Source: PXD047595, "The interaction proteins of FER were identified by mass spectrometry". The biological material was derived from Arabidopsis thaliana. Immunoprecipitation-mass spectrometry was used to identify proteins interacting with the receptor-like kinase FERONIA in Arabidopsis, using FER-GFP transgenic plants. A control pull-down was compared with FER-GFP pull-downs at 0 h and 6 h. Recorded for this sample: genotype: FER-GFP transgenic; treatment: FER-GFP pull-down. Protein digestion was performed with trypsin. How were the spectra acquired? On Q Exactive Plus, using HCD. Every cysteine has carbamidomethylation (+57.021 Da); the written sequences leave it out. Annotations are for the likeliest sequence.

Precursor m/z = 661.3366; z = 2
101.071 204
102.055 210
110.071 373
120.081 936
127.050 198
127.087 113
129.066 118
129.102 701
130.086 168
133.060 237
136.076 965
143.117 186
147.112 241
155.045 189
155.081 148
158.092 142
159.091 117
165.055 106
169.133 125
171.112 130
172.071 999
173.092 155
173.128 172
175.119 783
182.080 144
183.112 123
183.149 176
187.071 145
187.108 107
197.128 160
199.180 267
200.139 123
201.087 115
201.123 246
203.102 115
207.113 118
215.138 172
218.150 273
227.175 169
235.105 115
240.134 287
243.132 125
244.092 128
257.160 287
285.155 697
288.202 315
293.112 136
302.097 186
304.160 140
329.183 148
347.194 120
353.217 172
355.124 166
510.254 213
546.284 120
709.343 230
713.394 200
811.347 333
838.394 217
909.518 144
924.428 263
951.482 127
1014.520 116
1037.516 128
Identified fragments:
147.11,y1
218.15,y2
347.19,y3
510.25,y4
811.35,y7
924.43,y8
1037.52,y9
172.07,b2
285.16,b3
129.10,y1-18
130.09,y1-17
200.14,y2-18
201.12,y2-17
329.18,y3-18
155.05,b2-17
257.16,a3
302.10,internal-GED
102.06,E immonium
136.08,Y immonium
Peptide call: GNILLGEDYEAK
ID confidence: 0.99
Formula: C58H92N14O21
Precursor error: +1.9 ppm
Intensity explained: 42%
Bonds covered: 8 of 11
Specificity: one end was not made by the enzyme
Order taken from the database: G1-N2, G6-D8